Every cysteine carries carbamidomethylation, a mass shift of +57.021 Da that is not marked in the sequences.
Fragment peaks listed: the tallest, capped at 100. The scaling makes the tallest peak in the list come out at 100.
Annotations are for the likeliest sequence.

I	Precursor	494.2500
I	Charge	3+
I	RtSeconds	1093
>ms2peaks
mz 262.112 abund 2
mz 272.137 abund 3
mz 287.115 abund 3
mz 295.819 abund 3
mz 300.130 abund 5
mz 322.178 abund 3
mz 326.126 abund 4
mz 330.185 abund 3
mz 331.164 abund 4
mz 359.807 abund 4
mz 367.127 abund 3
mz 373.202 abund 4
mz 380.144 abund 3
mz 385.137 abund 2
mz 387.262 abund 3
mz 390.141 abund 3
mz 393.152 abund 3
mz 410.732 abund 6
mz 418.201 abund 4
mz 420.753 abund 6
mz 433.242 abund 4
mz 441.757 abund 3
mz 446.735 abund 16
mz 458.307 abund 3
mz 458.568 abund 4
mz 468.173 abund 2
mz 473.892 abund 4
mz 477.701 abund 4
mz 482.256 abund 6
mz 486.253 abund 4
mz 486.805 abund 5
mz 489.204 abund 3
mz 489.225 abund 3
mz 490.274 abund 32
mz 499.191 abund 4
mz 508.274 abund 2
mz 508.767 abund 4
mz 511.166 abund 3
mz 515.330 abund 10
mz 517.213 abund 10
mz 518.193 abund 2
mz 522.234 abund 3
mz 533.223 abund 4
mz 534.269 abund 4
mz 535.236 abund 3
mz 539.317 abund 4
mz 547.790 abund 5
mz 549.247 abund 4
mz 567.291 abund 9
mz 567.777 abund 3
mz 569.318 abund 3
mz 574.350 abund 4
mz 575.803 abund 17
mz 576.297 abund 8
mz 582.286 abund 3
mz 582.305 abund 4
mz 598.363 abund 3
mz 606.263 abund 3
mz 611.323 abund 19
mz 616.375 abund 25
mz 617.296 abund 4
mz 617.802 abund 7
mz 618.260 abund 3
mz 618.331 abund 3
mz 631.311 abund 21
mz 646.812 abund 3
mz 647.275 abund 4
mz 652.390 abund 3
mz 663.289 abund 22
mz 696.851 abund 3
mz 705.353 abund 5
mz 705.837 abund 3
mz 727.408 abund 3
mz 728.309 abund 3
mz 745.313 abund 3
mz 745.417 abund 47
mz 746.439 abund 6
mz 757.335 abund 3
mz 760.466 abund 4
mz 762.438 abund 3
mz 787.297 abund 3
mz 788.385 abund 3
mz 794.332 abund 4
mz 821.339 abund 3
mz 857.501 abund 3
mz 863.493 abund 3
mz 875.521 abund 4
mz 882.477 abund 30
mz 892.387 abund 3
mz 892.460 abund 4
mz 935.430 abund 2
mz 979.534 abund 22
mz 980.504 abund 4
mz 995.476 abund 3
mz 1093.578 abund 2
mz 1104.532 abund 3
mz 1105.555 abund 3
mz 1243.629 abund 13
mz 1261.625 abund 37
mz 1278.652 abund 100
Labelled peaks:
mz,ion
1278.652,y13
745.417,y7
1261.625,y13-NH3
490.274,y9²⁺
882.477,y8
616.375,y6
979.534,y9
631.311,y13-NH3²⁺
611.323,y12²⁺
575.803,y11²⁺
515.330,y5
567.291,y11-NH3²⁺
300.130,internal GAGN
705.353,y14²⁺
598.363,y6-H2O
522.234,internal PHETG
727.408,y7-H2O
458.307,y4
696.851,y14-NH3²⁺
1093.578,y10
Peptide: AMGAGNPHETGAVLR (99%)
Chemical formula: C61H101N21O20S
Intensity explained: 54%
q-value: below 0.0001
Protein match: Probable multidrug resistance protein NorM (norM, P58163)
Organism: Caulobacter vibrioides
Measured neutral mass: 1479.728 Da
Order not fixed by the main ion series: A12-R15

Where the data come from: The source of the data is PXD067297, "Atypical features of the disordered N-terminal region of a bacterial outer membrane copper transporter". The sample is from Caulobacter vibrioides NA1000. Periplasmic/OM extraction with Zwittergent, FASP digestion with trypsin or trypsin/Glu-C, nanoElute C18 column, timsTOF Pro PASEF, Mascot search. The sample: strain: NA1000; medium: PYE. Peptides were produced with trypsin as the protease. The instrument used was timsTOF Pro.